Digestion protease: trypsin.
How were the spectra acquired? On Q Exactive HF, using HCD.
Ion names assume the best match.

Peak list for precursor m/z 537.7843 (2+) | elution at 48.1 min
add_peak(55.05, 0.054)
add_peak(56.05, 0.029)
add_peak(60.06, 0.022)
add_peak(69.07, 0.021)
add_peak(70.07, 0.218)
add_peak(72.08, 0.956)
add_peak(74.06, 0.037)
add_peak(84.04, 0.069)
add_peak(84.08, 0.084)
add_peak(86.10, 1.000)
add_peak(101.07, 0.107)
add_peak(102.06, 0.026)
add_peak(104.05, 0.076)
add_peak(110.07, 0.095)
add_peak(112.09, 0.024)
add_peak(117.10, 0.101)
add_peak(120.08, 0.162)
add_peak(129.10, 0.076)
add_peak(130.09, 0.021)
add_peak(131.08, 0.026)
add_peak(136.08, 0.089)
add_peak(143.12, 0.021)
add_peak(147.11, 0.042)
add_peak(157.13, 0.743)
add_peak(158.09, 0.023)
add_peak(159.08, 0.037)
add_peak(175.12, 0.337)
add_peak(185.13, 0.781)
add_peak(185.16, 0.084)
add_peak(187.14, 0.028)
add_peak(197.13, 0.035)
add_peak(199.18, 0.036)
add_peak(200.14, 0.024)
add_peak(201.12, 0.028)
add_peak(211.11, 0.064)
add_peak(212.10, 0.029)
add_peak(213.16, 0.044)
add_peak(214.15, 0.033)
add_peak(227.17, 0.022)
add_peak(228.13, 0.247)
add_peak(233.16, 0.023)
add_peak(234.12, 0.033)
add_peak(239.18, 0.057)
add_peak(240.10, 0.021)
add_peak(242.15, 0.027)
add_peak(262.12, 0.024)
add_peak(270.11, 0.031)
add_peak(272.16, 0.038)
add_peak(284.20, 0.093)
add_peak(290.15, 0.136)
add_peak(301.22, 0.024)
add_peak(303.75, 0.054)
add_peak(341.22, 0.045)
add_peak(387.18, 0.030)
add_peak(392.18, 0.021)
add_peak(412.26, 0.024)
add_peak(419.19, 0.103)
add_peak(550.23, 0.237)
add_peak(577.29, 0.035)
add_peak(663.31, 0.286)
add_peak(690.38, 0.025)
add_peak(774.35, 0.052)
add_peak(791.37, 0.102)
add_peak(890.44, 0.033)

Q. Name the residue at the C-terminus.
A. R, that is, arginine.

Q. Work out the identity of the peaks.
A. 175.12 is y1, 290.15 is y2, 419.19 is y3, 550.23 is y4, 663.31 is y5, 791.37 is y6, 890.44 is y7, 185.13 is b2, 284.20 is b3, 412.26 is b4, 158.09 is y1-NH3, 774.35 is y6-NH3, 387.18 is y6-H2O²⁺, 157.13 is a2, 185.16 is internal LV-CO, 200.14 is internal VQ-CO, 213.16 is internal LV, 214.15 is internal QL-CO, 228.13 is internal VQ, 242.15 is internal QL, 341.22 is internal LVQ, 72.08 is Imm-V, 84.04 is Imm-E-H2O, 86.10 is Imm-L/I, 101.07 is Imm-Q, 102.06 is Imm-E, 104.05 is Imm-M, 112.09 is Imm-R-NH3

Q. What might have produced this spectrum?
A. ALVQLMEDR
Reliability: 99%
Next best: -

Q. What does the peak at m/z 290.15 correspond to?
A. At m/z 290.15: y2, corresponding to the last 2 residues (DR), charge 1+.

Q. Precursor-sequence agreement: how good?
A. Using the theoretical m/z of 537.7842, one obtains an error of +0.1 ppm.

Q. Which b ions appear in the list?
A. b2, b3 and b4.

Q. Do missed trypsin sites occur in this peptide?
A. No site was missed.